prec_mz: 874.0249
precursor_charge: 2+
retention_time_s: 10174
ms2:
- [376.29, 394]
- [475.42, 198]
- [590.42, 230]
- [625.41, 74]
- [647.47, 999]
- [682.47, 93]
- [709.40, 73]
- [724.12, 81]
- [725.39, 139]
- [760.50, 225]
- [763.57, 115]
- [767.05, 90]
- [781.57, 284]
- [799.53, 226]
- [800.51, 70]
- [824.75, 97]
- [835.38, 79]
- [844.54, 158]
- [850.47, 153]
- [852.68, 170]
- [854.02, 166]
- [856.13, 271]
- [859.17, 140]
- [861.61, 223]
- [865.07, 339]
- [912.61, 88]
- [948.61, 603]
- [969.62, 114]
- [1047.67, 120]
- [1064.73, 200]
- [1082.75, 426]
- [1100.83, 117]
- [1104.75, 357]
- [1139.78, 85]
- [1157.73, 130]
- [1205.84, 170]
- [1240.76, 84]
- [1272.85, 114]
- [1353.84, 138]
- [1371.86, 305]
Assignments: 376.29 = y1, 475.42 = y2, 590.42 = y3, 625.41 = b6-18, 647.47 = y4, 682.47 = b7-18, 760.50 = y5, 767.05 = y13^2+, 781.57 = b8-18, 799.53 = b8, 800.51 = b8 iso1, 844.54 = y6-17, 861.61 = y6, 865.07 = p-18^2+, 948.61 = y7, 969.62 = b10-18, 1047.67 = y8, 1082.75 = b11-18, 1100.83 = b11, 1104.75 = y9, 1139.78 = b12-18, 1157.73 = b12, 1205.84 = y10, 1272.85 = b13, 1353.84 = b14-18, 1371.86 = b14
Possible sequences:
1. TILTLTGVSTLGDVK(tmt)	99%
Modified residues: a TMT 6/10/11-plex tag on K15 | Theoretical neutral mass: 1746.0342 Da | Share of listed intensity explained: 77% | Cleavages seen: 11 of 14 | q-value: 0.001 | From protein: Glycerol-3-phosphate phosphatase (PGP, A6NDG6) | Residues: 276-290 | Organism: Homo sapiens | Precursor neutral mass: 1746.035 Da | Order not shown by the fragments: T1-I2, L3-L5

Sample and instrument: The specimen is from Homo sapiens. Conditions of this sample: run type: fraction series; strain: Jurkat; material: cells; health: T-cell acute lymphoblastic leukemia cell line; time: 4 hours; tmt channels: vehicle (DMSO) x3, ALV1 1 µM, ALV2 1 µM; fraction: 21. Protease: trypsin. Acquisition details: instrument Orbitrap Fusion Lumos, fragmentation CID. MS2 resolution: low (0.5 m/z tolerance).